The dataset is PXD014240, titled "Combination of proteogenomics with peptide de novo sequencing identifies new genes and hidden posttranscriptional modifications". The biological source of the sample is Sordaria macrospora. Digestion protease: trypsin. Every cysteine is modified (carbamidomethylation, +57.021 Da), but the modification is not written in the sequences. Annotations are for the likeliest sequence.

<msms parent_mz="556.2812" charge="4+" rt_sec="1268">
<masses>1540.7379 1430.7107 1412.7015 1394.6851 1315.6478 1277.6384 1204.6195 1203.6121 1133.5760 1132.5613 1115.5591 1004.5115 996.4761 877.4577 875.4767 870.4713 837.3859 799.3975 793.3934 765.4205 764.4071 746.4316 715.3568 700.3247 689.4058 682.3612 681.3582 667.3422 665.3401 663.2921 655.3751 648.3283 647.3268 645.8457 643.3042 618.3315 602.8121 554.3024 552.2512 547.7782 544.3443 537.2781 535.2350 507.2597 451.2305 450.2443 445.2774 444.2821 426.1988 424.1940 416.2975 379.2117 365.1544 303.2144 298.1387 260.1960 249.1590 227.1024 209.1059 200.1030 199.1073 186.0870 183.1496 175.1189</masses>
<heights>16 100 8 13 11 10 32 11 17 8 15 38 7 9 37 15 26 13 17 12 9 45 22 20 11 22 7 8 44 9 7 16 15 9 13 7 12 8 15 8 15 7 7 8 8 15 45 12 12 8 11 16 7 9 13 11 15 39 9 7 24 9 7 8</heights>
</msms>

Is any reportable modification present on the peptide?
Modifications to report: none.

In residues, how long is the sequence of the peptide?
It contains 19 residues.

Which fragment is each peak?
{"internal PEA": 298.1387, "y(2)": 303.2144, "b(3)": 379.2117, "y(3)": 416.2975, "internal QHAS": 424.1940, "internal QPEA": 426.1988, "b(4)": 450.2443, "b(5)": 537.2781, "b(6)-H2O": 647.3268, "b(6)": 665.3401, "y(5)": 689.4058, "y(12)(2+)": 715.3568, "y(6)": 746.4316, "b(7)": 793.3934, "y(7)": 875.4767, "y(8)": 1004.5115, "y(9)-NH3": 1115.5591, "y(9)": 1132.5613, "y(10)": 1203.6121, "y(11)-NH3": 1315.6478, "y(12)-NH3": 1412.7015, "y(13)-NH3": 1540.7379}

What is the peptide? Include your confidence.
1. IQHASQQPEAQEEGSWLRK [99%]

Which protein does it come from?
Uncharacterized protein (SMACR_00458, A0A8S8ZR84), residues 314 to 332.

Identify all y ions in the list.
y2, y3, y5, y6, y7, y8, y9, y10 and y12.